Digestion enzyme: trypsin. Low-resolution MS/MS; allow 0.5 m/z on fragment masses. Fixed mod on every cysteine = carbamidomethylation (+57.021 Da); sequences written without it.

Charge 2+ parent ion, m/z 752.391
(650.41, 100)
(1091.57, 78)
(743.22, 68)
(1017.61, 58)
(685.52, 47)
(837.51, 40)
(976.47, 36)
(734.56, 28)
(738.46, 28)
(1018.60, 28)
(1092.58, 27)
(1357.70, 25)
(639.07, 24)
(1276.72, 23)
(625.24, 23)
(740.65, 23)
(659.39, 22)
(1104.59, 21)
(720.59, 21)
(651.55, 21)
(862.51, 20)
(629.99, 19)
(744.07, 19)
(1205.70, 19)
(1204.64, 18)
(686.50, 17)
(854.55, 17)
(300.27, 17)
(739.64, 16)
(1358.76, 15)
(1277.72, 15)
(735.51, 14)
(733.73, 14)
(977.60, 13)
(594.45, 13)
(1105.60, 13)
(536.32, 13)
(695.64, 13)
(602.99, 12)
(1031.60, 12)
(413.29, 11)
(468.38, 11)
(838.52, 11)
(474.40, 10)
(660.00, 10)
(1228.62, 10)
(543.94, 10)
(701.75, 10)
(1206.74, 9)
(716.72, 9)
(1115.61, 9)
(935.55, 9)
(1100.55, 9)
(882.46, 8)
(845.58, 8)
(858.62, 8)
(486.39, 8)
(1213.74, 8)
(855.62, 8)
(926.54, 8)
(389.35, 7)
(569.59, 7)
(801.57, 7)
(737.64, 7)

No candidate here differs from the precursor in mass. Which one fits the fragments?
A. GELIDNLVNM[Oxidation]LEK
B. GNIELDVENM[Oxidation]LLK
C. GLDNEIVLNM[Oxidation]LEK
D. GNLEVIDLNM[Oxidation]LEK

Choose A, GELIDNLVNM[Oxidation]LEK. How many b and y ions match? 15 for A, 3 for B, 9 for C and 7 for D.

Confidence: 0.99
Explained peaks:
| m/z | ion |
|---|---|
| 300.27 | b3 |
| 389.35 | y3 |
| 413.29 | b4 |
| 536.32 | y4 |
| 602.99 | y10^2+ |
| 625.24 | b6-17 |
| 650.41 | y5 |
| 651.55 | y5 13C |
| 659.39 | y11^2+ |
| 738.46 | b7-17 |
| 739.64 | b7-17 13C |
| 743.22 | precursor-18^2+ |
| 837.51 | b8-17 |
| 838.52 | b8-17 13C |
| 854.55 | b8 |
| 855.62 | b8 13C |
| 862.51 | y7 |
| 976.47 | y8 |
| 977.60 | y8 13C |
| 1091.57 | y9 |
| 1092.58 | y9 13C |
| 1115.61 | b10 |
| 1204.64 | y10 |
| 1228.62 | b11 |
| 1357.70 | b12 |
| 1358.76 | b12 13C |